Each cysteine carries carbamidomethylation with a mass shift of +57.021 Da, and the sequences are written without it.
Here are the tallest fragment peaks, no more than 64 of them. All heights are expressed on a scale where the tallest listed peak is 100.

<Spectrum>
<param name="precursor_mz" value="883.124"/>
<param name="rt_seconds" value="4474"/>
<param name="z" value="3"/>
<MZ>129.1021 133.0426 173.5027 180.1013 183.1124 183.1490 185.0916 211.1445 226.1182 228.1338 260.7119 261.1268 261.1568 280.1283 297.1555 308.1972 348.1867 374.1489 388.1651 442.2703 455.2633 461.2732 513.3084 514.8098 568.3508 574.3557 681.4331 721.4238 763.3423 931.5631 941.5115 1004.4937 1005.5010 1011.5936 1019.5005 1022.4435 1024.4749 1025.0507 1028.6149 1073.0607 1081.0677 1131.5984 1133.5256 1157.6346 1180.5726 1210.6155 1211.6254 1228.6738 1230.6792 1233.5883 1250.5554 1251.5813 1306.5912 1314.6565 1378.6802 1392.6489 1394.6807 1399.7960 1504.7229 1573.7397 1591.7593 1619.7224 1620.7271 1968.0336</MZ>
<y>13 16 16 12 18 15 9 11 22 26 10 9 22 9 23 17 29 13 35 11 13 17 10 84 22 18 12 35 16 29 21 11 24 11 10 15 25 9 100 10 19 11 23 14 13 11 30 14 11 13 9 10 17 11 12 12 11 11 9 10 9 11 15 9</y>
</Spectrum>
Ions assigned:
  261.1568 y2
  348.1867 y3
  461.2732 y4
  574.3557 y5
  721.4238 y6
  931.5631 y8
  1028.6149 y9
  514.8098 y9++
  1228.6738 y11
  1081.0677 y19++
  1210.6155 y21++
  228.1338 b2
  388.1651 b3
  1005.5010 b8
  1306.5912 b11
  129.1021 y1-H2O
  1011.5936 y9-NH3
  183.1490 int PI-CO
  211.1445 int PI
  308.1972 int PPI
  374.1489 int NCV
  455.2633 int PPIF
  568.3508 int PPIFL
  681.4331 int PPIFLL
  133.0426 imm(C(cam))
Possible identities: {"LNCVNTFREN[Deamidated]GIAEPPIFLLSNK": "80%", "LNCVN[Deamidated]TFRENGIAEPPIFLLSNK": "10%"}

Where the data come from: The sample comes from Mus musculus. Recorded for this sample: strain: CD-1 IGS. Digested with trypsin. Data were collected on Orbitrap Fusion.